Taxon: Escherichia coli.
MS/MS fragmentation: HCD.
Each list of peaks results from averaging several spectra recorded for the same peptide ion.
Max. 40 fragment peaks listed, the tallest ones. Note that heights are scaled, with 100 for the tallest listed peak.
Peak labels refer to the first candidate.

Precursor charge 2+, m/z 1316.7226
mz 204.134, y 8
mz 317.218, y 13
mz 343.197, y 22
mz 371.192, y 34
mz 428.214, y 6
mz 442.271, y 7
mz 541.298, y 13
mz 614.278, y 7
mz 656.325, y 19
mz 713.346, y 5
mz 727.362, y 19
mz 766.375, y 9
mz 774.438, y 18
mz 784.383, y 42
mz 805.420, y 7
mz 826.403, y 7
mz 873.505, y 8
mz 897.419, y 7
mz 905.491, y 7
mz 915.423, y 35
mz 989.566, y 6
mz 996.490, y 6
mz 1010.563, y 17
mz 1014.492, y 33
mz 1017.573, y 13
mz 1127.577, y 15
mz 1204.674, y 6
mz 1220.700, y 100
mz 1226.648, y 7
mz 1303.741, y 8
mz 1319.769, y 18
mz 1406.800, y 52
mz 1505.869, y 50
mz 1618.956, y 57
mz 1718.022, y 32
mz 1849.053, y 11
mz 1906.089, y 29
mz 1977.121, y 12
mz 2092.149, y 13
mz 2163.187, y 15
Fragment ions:
204.134 y2
317.218 y3
774.438 y7
873.505 y8
1010.563 y9
1220.700 y11
1319.769 y12
1406.800 y13
1505.869 y14
1618.956 y15
1718.022 y16
1849.053 y17
1906.089 y18
1977.121 y19
2092.149 y20
2163.187 y21
371.192 b4
541.298 b6
656.325 b7
727.362 b8
784.383 b9
915.423 b10
1014.492 b11
1127.577 b12
1226.648 b13
766.375 b9-H2O
897.419 b10-H2O
996.490 b11-H2O
343.197 a4
Peptide call: AADIVADAGMVIVSVPIHVTEQVIGK
How sure: 0.99
Mods: none; Chemical formula: C117H198N30O36S; Theoretical neutral mass: 2631.4306 Da; Intensity explained: 90%; Bond coverage: 17 of 25; From protein: T-protein (tyrA, P07023); Species: Escherichia coli; Stretches of unproven order: A1-I4, P16-I17, T20-V23, G25-K26